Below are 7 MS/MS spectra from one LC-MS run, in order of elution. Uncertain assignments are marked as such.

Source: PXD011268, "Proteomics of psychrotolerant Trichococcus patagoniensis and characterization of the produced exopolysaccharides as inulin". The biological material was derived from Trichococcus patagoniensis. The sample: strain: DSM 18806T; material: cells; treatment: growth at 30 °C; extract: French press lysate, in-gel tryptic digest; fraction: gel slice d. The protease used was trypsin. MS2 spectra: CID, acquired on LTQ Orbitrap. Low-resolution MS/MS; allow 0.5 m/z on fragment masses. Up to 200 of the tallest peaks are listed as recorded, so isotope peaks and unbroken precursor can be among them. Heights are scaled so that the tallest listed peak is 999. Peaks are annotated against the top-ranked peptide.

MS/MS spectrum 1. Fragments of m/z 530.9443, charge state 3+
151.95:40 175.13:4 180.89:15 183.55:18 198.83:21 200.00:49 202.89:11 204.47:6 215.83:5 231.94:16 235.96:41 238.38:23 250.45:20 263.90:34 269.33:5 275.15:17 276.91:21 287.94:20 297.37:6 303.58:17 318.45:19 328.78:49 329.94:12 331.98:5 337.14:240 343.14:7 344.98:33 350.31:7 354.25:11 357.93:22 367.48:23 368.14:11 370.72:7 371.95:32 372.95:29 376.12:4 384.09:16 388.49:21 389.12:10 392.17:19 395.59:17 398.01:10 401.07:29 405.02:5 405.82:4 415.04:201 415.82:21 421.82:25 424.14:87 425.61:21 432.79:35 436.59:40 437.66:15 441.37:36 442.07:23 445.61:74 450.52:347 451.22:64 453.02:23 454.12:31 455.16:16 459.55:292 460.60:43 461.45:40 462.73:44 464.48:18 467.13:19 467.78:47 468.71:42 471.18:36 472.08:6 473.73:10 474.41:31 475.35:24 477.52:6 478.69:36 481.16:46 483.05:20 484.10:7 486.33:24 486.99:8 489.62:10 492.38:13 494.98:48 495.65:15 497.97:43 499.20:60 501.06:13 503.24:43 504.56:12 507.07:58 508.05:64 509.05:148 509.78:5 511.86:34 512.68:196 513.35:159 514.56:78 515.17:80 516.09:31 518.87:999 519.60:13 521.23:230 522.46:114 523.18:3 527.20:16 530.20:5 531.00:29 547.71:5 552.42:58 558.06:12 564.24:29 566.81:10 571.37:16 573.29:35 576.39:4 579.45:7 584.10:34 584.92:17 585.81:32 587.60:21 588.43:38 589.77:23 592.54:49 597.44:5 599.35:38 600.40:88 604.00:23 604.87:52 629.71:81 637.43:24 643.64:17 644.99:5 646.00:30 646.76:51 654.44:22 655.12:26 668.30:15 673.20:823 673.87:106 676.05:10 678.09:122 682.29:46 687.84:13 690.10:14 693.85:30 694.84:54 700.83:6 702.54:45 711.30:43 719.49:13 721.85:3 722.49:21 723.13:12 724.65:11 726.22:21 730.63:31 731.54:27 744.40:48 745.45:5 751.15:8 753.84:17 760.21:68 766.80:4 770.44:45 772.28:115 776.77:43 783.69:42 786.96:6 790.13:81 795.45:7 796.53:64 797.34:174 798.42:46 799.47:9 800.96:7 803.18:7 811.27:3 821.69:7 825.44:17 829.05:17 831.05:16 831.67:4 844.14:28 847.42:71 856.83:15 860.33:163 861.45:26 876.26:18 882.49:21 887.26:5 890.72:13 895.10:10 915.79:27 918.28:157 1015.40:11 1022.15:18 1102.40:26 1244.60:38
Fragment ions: {"337.14": "b7^2 or y6^2", "415.04": "b9-18^2", "424.14": "b9^2", "450.52": "b10-18^2 or y9-18^2", "459.55": "b10^2 or y9^2", "673.20": "y6 or b7", "744.40": "y7", "745.45": "y7 M+1", "760.21": "b8", "847.42": "b9", "918.28": "b10 or y9", "1244.60": "b13"}
What it could be:
1. MAKPASSSSAPTQTVK: confident, 99%
Calculated monoisotopic mass: 1589.8083 Da
Precursor mass error: +1.7 ppm
Organism: Trichococcus patagoniensis

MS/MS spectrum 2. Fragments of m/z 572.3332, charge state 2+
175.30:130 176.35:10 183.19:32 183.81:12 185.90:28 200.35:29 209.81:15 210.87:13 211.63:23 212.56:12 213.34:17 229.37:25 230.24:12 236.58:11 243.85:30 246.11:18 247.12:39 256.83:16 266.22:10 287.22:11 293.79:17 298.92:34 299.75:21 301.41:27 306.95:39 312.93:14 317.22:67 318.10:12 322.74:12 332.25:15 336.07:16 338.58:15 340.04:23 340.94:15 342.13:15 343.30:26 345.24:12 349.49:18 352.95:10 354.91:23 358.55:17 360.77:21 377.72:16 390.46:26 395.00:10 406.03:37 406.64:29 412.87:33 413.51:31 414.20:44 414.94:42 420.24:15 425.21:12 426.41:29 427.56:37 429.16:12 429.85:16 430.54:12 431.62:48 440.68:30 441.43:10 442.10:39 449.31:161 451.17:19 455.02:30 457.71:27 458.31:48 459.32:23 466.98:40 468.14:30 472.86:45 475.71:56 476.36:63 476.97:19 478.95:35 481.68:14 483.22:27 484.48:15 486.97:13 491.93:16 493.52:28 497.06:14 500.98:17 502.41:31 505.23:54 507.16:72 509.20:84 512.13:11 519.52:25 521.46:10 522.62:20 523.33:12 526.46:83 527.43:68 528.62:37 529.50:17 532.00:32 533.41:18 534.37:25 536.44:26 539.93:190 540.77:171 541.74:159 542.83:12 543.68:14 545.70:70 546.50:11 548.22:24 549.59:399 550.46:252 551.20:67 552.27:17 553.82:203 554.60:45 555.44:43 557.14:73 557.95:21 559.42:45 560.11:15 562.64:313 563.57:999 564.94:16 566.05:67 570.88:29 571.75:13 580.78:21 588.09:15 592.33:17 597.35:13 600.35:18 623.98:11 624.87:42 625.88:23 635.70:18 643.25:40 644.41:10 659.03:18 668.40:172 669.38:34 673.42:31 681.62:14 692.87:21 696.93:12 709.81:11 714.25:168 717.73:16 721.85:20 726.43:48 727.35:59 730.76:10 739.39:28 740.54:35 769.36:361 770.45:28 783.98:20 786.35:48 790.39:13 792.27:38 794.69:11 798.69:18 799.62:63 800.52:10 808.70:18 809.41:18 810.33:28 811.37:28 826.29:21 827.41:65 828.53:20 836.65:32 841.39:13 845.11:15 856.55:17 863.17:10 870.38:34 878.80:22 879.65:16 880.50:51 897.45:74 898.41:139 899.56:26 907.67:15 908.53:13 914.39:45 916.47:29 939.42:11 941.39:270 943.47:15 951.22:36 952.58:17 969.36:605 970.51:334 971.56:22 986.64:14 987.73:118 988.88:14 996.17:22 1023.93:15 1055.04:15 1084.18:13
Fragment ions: {"175.30": "y1", "317.22": "y3", "340.04": "b4-18", "442.10": "b5-17", "563.57": "precursor-18^2", "668.40": "y6-17", "669.38": "y6-17 M+1", "714.25": "b7", "769.36": "y7-17", "770.45": "y7-17 M+1", "786.35": "y7", "810.33": "b8-17", "827.41": "b8", "828.53": "b8 M+1", "880.50": "b9-18", "898.41": "b9", "899.56": "b9 M+1", "914.39": "y8", "941.39": "a10", "969.36": "b10", "970.51": "b10 M+1"}
What it could be:
1. ASAQTVRIAAR: probable, 95%
Calculated monoisotopic mass: 1142.6520 Da
Precursor mass error: -0.1 ppm
Organism: Trichococcus patagoniensis

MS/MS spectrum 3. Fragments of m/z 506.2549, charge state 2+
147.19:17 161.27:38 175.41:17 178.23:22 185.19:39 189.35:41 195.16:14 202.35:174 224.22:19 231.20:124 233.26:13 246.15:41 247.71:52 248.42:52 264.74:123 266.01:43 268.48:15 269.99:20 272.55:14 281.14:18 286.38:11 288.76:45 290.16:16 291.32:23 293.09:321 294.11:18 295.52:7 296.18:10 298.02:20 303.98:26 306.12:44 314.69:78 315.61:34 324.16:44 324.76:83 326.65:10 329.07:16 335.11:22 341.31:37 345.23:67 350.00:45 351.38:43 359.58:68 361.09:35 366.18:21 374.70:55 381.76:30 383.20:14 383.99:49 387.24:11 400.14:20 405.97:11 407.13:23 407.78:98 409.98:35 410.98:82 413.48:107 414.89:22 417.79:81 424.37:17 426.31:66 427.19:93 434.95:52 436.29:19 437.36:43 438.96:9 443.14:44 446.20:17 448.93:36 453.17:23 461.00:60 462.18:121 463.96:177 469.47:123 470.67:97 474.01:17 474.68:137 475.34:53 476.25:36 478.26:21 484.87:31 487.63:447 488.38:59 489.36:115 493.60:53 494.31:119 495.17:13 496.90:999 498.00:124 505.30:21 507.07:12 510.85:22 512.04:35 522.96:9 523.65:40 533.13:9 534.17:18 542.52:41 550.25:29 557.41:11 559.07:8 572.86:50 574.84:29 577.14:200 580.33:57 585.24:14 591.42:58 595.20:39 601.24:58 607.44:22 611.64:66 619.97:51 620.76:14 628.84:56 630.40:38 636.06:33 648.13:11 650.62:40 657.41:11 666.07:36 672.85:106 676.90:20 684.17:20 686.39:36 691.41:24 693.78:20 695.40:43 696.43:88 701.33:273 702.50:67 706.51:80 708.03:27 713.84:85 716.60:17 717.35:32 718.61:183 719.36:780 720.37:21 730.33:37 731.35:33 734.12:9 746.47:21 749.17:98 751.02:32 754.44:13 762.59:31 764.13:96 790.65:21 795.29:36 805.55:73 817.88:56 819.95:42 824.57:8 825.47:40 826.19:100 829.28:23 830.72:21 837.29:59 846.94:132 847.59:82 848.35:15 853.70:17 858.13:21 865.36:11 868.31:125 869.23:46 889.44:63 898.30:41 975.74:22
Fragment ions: {"231.20": "y2-17", "293.09": "b2", "462.18": "y4", "496.90": "precursor-18^2", "550.25": "b4", "701.33": "y6-18", "702.50": "y6-18 M+1", "719.36": "y6", "720.37": "y6 M+1", "764.13": "b6"}
What it could be:
1. YEQETLTK: possible, 50%
2. something else: possible, 50%

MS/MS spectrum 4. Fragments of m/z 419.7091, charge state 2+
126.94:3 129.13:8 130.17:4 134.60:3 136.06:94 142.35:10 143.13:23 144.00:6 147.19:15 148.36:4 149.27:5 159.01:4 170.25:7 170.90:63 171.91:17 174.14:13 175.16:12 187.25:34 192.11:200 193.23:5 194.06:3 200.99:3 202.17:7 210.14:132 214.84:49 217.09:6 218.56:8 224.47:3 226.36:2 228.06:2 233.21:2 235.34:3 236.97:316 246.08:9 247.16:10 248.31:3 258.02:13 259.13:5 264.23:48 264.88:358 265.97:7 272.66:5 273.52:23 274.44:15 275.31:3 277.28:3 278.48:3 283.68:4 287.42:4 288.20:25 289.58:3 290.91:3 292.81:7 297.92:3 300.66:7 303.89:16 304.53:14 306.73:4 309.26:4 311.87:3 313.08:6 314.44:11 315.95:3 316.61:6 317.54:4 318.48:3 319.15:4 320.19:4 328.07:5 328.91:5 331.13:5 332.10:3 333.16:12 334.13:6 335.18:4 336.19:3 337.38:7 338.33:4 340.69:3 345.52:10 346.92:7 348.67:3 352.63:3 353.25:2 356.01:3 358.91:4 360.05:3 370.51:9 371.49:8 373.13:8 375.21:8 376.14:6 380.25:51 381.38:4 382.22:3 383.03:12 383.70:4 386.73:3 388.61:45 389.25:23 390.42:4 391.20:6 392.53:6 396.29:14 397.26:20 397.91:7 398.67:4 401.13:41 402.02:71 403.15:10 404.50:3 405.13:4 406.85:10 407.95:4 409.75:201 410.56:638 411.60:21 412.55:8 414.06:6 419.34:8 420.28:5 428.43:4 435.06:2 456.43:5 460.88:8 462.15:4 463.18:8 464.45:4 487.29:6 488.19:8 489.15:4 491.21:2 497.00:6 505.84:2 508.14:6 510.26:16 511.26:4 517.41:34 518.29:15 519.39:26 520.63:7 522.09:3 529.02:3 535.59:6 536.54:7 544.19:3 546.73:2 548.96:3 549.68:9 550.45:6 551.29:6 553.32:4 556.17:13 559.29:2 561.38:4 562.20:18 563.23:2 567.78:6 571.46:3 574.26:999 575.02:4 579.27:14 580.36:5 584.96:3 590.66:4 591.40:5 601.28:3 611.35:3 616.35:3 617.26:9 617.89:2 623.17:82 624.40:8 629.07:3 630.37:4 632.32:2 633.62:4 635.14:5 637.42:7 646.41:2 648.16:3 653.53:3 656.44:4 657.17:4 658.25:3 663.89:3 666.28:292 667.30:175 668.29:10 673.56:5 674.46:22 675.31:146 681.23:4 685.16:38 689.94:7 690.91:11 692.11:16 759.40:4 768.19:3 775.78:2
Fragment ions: {"236.97": "a2", "264.88": "b2", "401.13": "b4-18", "410.56": "precursor-18^2", "517.41": "y4", "518.29": "y4 M+1", "574.26": "y5", "674.46": "b6-18", "675.31": "y6"}
What it could be:
1. YTGPSWK: likely, 75%
2. something else: unlikely, 25%

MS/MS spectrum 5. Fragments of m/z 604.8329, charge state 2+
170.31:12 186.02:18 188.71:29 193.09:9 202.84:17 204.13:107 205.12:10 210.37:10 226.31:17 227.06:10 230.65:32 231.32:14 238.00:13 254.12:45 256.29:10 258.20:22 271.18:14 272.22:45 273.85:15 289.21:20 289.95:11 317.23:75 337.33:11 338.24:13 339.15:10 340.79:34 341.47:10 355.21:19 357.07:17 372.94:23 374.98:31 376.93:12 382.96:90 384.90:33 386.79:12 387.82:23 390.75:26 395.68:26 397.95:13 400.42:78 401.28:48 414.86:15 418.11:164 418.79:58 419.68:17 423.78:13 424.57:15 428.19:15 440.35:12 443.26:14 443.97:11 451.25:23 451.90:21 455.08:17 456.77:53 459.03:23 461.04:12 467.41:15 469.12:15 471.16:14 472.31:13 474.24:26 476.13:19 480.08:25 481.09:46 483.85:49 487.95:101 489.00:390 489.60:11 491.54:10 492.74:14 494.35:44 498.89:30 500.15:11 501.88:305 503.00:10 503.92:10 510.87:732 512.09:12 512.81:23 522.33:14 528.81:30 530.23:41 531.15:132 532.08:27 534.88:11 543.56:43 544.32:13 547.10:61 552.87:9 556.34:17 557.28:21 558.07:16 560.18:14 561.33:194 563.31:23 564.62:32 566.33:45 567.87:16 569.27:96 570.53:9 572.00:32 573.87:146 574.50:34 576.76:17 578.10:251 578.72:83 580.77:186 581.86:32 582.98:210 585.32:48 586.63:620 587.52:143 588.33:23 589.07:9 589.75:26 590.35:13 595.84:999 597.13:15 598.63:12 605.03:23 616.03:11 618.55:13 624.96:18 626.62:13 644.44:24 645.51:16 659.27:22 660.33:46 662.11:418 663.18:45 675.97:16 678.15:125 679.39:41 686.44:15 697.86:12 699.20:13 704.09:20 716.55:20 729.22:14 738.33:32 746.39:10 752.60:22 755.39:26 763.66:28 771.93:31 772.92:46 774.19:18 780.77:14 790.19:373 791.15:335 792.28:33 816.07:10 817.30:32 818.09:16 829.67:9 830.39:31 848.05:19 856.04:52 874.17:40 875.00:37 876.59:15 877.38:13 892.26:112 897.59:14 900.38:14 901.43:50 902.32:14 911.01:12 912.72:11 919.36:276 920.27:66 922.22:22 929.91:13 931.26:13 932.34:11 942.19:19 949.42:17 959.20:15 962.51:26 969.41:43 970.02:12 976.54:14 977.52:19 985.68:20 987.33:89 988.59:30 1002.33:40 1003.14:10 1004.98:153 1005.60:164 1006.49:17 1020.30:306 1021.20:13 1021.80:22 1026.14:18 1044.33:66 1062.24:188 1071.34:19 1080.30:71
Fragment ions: {"204.13": "y2", "418.11": "y4", "510.87": "y9^2", "531.15": "y5", "532.08": "y5 M+1", "547.10": "b5", "561.33": "y10^2", "595.84": "precursor-18^2", "662.11": "y6", "663.18": "y6 M+1", "678.15": "b6", "790.19": "y7", "874.17": "b8-18", "892.26": "b8", "901.43": "y8-18", "902.32": "y8-18 M+1", "919.36": "y8", "920.27": "y8 M+1", "987.33": "b9-18", "1002.33": "y9-18", "1003.14": "y9-18 M+1", "1020.30": "y9", "1021.20": "y9 M+1", "1044.33": "b10-18", "1062.24": "b10"}
What it could be:
1. STTEKMITLGK: confident, 99%
Calculated monoisotopic mass: 1207.6482 Da
Precursor mass error: +2.5 ppm
Organism: Trichococcus patagoniensis

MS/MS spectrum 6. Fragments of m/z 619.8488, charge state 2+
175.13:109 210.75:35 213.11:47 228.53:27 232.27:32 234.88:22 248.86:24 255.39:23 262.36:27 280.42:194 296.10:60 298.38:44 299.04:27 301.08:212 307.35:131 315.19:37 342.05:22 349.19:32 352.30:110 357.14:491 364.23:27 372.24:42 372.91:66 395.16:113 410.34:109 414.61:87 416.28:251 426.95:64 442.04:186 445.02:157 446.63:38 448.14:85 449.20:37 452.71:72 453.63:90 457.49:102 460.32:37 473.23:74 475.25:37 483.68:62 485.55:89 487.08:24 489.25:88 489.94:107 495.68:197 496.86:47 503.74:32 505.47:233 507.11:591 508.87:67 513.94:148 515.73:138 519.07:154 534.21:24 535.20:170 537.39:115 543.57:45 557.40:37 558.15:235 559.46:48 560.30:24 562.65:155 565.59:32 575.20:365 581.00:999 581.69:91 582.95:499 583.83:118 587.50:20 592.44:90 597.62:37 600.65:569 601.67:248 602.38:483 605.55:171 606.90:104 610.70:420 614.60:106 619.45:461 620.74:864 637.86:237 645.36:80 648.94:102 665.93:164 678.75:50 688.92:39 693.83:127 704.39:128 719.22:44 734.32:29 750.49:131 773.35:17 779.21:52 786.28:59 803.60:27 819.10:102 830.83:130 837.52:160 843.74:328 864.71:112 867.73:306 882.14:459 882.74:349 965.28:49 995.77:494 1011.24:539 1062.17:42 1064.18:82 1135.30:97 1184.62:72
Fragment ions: none made
What it could be: none found

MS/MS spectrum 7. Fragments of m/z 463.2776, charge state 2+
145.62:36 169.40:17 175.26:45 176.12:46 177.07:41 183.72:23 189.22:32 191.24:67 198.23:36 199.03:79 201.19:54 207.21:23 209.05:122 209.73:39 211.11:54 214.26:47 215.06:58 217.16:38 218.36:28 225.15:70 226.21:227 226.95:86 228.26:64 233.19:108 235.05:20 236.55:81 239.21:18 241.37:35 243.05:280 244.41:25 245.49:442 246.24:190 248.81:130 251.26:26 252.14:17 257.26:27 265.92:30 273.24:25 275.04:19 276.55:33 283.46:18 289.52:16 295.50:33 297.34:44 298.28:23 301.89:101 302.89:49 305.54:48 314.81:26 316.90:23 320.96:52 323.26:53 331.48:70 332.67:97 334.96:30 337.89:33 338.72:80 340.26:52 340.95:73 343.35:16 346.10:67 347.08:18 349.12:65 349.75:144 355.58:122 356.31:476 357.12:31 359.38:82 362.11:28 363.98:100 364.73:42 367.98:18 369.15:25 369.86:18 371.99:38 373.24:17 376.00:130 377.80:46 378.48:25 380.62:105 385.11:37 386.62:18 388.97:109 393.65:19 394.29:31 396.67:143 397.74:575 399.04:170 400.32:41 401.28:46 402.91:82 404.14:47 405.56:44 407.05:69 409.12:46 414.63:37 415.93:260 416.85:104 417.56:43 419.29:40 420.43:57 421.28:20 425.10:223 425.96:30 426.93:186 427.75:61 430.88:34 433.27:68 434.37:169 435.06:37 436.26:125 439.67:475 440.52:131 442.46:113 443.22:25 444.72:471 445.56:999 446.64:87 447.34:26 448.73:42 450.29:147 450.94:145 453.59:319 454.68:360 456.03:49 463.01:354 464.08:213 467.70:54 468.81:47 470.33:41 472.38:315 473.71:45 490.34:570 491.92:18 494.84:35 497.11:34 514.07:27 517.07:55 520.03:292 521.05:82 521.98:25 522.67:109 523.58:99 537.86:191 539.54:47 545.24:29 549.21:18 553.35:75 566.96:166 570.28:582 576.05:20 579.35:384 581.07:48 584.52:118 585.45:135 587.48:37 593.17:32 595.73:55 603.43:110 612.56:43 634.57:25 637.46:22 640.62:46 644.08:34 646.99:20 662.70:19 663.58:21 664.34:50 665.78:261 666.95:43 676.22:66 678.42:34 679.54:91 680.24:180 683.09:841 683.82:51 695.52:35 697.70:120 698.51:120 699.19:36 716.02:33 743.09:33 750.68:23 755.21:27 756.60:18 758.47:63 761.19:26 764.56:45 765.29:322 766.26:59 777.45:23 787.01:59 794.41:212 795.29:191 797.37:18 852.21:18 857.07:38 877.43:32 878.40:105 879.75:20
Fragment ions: {"226.21": "b2-17", "243.05": "b2", "356.31": "b3", "357.12": "b3 M+1", "359.38": "y3", "397.74": "b7^2", "436.26": "b4-17", "570.28": "y5", "680.24": "b6", "683.09": "y6", "794.41": "b7"}
What it could be:
1. NKIPNLNI: likely, 65%
2. something else: unlikely, 35%